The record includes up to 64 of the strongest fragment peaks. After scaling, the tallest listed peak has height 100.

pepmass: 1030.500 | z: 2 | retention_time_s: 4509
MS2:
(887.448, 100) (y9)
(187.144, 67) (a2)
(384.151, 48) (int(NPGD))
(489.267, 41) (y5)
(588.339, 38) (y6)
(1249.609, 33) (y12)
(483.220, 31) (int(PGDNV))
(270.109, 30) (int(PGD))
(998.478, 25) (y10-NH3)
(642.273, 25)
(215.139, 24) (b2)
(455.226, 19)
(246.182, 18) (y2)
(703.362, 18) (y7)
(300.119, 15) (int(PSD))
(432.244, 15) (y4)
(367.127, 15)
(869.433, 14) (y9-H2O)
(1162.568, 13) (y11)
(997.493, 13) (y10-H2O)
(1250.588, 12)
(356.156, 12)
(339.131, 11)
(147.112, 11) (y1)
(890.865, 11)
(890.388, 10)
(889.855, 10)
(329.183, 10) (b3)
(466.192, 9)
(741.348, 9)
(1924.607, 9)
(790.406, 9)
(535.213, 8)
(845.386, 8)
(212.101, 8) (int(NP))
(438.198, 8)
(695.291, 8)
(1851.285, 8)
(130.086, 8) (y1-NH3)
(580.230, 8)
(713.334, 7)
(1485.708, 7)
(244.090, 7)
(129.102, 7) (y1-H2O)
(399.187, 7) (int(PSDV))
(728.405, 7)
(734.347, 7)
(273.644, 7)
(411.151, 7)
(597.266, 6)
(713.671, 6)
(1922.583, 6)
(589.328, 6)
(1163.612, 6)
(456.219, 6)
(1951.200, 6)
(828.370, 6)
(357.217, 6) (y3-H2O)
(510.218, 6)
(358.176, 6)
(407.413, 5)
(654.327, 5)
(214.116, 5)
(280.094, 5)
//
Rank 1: TLNPGDNVSFQPSDVGGEVK
Confidence in the match: high
Close rivals: n/a
Formula: C88H138N24O33 | Theoretical neutral mass: 2058.9858 Da | Share of listed intensity explained: 64% | Bonds covered: 11 of 19 | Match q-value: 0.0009 | Stretches of unproven order: T1-L2, P4-V8, F10-Q11, P12-S13, G17-E18

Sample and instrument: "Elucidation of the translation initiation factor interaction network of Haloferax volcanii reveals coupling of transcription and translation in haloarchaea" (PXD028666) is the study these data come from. Source species: Haloferax volcanii. Recorded for this sample: material: cytoplasmic extract, nickel affinity eluate; extract: His6-tag co-affinity isolation, tryptic digest. The protein sample was treated with trypsin for digestion. Instrument used: LTQ Orbitrap Velos. Fragmentation used: HCD.